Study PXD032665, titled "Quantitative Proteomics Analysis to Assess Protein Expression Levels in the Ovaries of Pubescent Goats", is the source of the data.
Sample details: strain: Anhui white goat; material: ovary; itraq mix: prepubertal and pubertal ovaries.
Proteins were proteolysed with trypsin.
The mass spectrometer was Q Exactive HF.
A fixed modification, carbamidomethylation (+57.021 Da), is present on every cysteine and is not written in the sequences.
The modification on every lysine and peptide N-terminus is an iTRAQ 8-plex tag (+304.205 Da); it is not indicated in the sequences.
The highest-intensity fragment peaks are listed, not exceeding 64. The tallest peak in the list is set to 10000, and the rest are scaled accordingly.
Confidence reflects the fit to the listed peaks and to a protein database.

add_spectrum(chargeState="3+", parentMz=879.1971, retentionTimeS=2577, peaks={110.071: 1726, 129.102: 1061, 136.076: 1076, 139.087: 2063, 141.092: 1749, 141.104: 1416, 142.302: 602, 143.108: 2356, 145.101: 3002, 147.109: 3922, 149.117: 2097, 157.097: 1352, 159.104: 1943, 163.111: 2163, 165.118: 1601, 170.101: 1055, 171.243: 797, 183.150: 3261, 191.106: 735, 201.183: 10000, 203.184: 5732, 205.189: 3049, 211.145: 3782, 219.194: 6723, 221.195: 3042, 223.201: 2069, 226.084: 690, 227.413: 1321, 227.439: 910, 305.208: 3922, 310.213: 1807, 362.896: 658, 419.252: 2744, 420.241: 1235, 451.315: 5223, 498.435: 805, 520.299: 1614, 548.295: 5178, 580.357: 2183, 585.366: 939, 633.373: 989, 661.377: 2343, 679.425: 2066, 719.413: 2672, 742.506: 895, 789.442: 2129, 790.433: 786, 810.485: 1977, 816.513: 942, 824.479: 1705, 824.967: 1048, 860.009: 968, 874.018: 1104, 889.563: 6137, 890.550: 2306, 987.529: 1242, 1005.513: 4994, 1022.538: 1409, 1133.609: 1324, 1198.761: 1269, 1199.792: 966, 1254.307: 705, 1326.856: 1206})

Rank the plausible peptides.
NELQTDKPIVPLVEK, 0.99

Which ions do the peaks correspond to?
310.21 = int. PIV; 419.25 = b_1; 451.32 = y_1; 520.30 = a_2; 548.30 = b_2; 580.36 = y_2; 633.37 = a_3; 661.38 = b_3; 679.43 = y_3; 719.41 = b_7++; 742.51 = int. KPIV; 789.44 = b_4; 824.48 = b_9++; 874.02 = b_10++; 889.56 = y_5; 1005.51 = b_6; 1198.76 = y_8

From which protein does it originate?
Sugar phosphate phosphatase (ARMT1, A0A8C2RVX4), residues 73 to 87.

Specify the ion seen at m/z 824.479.
Assignment for m/z 824.479: b_9++, i.e. the first 9 residues (NELQTDKPI), charge 2+.

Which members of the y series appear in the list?
y1, y2, y3, y5 and y8.